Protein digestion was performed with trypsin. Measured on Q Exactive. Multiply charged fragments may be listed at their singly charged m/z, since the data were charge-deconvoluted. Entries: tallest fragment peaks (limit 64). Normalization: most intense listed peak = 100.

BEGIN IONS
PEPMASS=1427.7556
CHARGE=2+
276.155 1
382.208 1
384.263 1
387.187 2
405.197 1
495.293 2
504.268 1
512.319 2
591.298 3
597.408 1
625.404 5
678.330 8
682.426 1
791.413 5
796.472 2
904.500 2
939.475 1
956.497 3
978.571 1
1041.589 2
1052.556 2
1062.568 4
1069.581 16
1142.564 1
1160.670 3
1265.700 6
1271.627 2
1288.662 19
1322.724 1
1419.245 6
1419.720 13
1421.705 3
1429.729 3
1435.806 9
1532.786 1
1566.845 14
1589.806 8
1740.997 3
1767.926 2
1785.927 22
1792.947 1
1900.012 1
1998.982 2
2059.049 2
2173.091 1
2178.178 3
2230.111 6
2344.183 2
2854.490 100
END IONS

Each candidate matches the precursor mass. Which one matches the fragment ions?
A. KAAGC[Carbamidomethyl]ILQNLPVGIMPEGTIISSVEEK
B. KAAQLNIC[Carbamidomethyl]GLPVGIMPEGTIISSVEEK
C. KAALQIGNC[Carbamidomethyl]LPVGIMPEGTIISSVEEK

C
Matches (b and y ions) = 20 for A, 21 for B and 27 for C.

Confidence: high
Peak labels: 2854.49 (p), 1785.93 (y17), 1288.66 (y12), 1069.58 (b10), 1566.85 (b15), 1435.81 (b14), 678.33 (y6), 1589.81 (y15), 1265.70 (b12), 2230.11 (y21), 1419.25 (p-NH3 2+), 625.40 (b6), 791.41 (y7), 1062.57 (y10), 956.50 (b9), 591.30 (y5), 1052.56 (b10-NH3), 1041.59 (a10), 512.32 (b5), 904.50 (y8), 796.47 (b8), 495.29 (b5-NH3), 1271.63 (y12-NH3), 387.19 (y3-H2O), 1767.93 (y17-H2O), 2059.05 (y19), 1322.72 (b13), 1532.79 (y14), 405.20 (y3), 682.43 (b7), 504.27 (y4), 384.26 (b4), 276.16 (y2), 597.41 (a6), 1792.95 (b17), 2173.09 (y20), 939.48 (b9-NH3)